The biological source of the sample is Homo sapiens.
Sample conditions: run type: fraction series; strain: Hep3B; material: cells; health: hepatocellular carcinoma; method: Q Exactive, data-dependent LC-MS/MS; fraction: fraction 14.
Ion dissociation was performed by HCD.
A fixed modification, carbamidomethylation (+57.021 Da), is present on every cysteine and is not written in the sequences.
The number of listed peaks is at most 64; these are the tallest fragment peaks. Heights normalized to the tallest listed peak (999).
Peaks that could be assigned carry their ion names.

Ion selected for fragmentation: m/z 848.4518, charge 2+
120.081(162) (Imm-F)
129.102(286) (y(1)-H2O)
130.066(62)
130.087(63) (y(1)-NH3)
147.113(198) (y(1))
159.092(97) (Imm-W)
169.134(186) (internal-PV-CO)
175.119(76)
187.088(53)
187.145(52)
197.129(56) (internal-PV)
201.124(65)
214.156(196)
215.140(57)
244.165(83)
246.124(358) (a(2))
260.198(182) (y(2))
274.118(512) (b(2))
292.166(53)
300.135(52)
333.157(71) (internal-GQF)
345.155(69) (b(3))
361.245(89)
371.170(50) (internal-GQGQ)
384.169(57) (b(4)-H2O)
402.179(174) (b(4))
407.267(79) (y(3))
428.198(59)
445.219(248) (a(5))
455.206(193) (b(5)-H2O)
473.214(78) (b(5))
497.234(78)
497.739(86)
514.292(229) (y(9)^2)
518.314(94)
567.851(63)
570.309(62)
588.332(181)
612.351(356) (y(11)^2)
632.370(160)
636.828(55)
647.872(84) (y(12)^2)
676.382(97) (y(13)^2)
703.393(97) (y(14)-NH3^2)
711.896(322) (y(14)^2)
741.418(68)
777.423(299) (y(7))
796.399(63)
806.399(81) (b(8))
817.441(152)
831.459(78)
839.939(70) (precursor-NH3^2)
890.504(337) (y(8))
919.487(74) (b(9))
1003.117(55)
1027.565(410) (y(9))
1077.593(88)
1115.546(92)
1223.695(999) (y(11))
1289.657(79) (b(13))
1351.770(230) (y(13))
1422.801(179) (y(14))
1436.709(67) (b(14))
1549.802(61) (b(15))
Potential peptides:
#1 SWAGAPVHLGQGQFLK | high, 99%
Modifications: none
Chemical formula: C79H118N22O20
Precursor error: -0.1 ppm
Intensity explained: 76%
From protein: Nestin (NES, P48681)
Protein positions: 1590-1605
Protein's organism: Homo sapiens
Observed mass: 1694.889 Da
Order taken from the database: S1-W2, P6-V7, G10-Q13